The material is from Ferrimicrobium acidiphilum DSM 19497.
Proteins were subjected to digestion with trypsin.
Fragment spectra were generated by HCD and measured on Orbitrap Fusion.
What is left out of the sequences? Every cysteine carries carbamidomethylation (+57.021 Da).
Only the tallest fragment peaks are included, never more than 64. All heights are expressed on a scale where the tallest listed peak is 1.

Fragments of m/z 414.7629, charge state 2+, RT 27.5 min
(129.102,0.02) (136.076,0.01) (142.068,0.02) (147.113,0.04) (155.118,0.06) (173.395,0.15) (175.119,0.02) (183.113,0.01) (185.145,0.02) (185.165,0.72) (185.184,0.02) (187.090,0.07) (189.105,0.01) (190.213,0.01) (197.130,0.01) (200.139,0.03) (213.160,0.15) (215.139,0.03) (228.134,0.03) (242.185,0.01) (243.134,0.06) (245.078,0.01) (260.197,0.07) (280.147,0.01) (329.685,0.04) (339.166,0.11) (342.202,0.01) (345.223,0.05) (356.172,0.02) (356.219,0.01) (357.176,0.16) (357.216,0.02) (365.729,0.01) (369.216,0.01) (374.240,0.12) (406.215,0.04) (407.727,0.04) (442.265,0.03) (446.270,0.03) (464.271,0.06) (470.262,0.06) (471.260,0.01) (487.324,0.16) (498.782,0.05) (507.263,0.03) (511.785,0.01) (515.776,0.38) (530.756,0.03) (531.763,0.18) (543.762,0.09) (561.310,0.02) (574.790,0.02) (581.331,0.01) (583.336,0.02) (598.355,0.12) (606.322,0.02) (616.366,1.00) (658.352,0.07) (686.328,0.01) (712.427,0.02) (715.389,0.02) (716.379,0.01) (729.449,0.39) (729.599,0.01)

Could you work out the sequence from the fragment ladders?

A precursor at m/z 414.7629 with charge 2+ means a neutral mass of 827.511 Da.

In the y series, reading runs from the C-terminus and begins at water plus a proton (19.018):
y1 147.113: +128.095 = K
y2 260.197: +113.084 = L/I
y3 374.240: +114.043 = N
y4 487.324: +113.084 = L/I
y5 616.366: +129.042 = E
y6 729.449: +113.083 = L/I
Step from the last y ion to MH+: 99.07 = V

b ladder as read from the N-terminus, with a proton (1.007) as the base:
b2 213.160: +212.153 = a gap that may be L/I + V (this step gives no order)
b3 342.202: +129.042 = E

The match is the peptide VIEINLK. Its calculated mass is 827.512 Da. Telling L from I takes more than these masses.

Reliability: very high, 99%
Annotated peaks:
y1-18 129.102
y1 147.113
a2 185.165
IN-28 internal 200.139
b2 213.160
IE-28 internal 215.139
IN internal 228.134
y2-18 242.185
IE internal 243.134
y2 260.197
EIN-18 internal 339.166
b3 342.202
y6-18(2+) 356.219
EIN internal 357.176
y3-17 357.216
y3 374.240
IEIN internal 470.262
y4 487.324
y5-18 598.355
y5 616.366
y6-17 712.427
y6 729.449